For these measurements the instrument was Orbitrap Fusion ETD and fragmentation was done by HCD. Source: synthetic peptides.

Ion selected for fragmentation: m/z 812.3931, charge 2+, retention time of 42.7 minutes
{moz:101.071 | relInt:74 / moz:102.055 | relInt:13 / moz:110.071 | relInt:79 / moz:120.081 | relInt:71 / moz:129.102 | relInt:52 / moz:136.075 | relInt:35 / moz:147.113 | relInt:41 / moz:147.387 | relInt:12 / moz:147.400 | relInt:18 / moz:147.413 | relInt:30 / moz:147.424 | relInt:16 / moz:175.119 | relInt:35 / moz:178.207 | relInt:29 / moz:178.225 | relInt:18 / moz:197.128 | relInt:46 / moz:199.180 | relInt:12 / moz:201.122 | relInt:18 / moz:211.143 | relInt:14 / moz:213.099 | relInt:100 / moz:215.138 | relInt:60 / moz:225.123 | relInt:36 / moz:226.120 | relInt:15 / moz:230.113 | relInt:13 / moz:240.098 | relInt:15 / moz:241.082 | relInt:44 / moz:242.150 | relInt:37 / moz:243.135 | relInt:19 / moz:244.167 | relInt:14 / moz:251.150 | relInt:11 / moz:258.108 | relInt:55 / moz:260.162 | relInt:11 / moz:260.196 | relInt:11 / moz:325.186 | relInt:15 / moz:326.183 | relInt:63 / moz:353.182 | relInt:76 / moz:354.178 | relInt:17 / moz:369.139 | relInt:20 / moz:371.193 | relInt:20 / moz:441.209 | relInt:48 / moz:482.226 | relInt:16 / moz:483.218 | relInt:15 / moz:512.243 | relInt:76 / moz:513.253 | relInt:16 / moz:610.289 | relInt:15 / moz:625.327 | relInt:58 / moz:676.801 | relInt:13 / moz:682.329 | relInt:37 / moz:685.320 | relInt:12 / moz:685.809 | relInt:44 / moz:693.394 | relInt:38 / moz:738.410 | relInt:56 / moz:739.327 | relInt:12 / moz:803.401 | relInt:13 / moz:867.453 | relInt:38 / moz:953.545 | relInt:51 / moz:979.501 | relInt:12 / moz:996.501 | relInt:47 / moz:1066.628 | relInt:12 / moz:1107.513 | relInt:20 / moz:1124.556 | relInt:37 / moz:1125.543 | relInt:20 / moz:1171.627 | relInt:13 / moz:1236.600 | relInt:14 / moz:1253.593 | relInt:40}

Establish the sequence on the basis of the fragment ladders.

A neutral mass of 1622.772 Da follows from the precursor at m/z 812.3931 with charge 2+.

y series, read from the C-terminus, starting from water plus a proton (19.018):
y2 213.099: +194.081 = a gap consistent with G + H
y3 326.183: +113.084 = L/I
y4 441.209: +115.026 = D
y5 512.243: +71.034 = A
y6 625.327: +113.084 = L/I
y7 738.410: +113.083 = L/I
y8 867.453: +129.043 = E
y9 996.501: +129.048 = E
y10 1124.556: +128.055 = Q
y11 1253.593: +129.037 = E
MH+ minus the last y ion: 370.19 = an unresolved gap

In the b series, reading runs from the N-terminus and begins at a proton (1.007):
b2 243.135: +242.128 = a gap consistent with E + L/I, or K + N
b3 371.193: +128.058 = Q

Reading, N- to C-terminus: {242.128}QEQEELLADL{194.081} (unresolved stretches are given as masses). Mass does not tell L from I, so L stands for either.

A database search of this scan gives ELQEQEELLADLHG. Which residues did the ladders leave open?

- EL: calculated 242.127, observed 242.128
- HG: calculated 194.080, observed 194.081
Calculated mass 1622.779 Da; observed 1622.772 Da.

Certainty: strong, 90%
Identified fragments:
- y2, 213.099
- imm H, 110.071
- b3-H2O, 353.182
- y5, 512.243
- imm Q, 101.071
- y3, 326.183
- a2, 215.138
- y6, 625.327
- y7, 738.410
- internal-QE, 258.108
- y4, 441.209
- y9, 996.501
- y11, 1253.593
- y8, 867.453
- y12-H2O²⁺, 682.329
- internal-LQ, 242.150
- y10, 1124.556
- b2-H2O, 225.123
- b3, 371.193
- y10-NH3, 1107.513
- y10 M+1, 1125.543
- b2, 243.135
- b4-H2O, 482.226
- y5 M+1, 513.253
- b4-NH3, 483.218
- internal-QE-H2O, 240.098
- b5-H2O, 610.289
- y11-NH3, 1236.600
- internal-QE-CO, 230.113
- precursor-H2O²⁺, 803.401
- a1, 102.055
- b6-H2O, 739.327
- internal-LH, 251.150